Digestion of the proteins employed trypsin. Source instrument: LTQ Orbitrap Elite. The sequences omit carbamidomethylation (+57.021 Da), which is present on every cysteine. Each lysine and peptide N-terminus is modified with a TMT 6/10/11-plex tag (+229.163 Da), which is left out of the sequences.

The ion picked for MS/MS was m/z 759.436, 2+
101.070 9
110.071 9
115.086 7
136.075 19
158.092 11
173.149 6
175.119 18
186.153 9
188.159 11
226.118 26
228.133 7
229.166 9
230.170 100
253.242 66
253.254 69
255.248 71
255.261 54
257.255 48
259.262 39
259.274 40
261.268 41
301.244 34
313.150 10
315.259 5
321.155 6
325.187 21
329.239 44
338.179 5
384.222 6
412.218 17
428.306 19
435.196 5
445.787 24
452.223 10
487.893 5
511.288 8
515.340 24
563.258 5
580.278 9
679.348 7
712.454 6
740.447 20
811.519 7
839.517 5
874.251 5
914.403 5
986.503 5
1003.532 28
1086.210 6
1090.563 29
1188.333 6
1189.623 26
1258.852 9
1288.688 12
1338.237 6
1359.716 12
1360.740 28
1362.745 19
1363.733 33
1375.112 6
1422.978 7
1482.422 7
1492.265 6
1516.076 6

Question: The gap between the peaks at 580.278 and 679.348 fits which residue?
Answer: Taking the difference yields 99.070, in agreement with valine (V), residue mass 99.068.

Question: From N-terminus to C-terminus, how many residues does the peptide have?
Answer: It contains 12 residues.

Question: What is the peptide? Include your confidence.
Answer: VVSPQVVQGGYR (almost certain, 99%)

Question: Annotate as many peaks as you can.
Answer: 101.070 = imm Q, 136.075 = imm Y, 158.092 = y(1)-NH3, 175.119 = y(1), 230.170 = tag ion, 301.244 = a(1), 313.150 = internal SPQ, 321.155 = y(2)-NH3, 325.187 = internal PQV, 329.239 = b(1), 338.179 = y(2), 384.222 = internal VVQG, 412.218 = internal VSPQ, 428.306 = b(2), 435.196 = y(4)-NH3, 452.223 = y(4), 515.340 = b(3), 563.258 = y(5)-NH3, 580.278 = y(5), 679.348 = y(6), 712.454 = a(5), 740.447 = b(5), 811.519 = a(6), 839.517 = b(6), 986.503 = y(9)-NH3, 1003.532 = y(9), 1090.563 = y(10), 1189.623 = y(11)

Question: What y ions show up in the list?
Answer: y1, y2, y4, y5, y6, y9, y10 and y11.

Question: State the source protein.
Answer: Uncharacterized protein (MGAL_10B016697, A0A8B6FPE6), residues 115 to 126.

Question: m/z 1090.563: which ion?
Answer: The peak at m/z 1090.563 is assigned to y(10), which represents the last 10 residues (SPQVVQGGYR), charge 1+.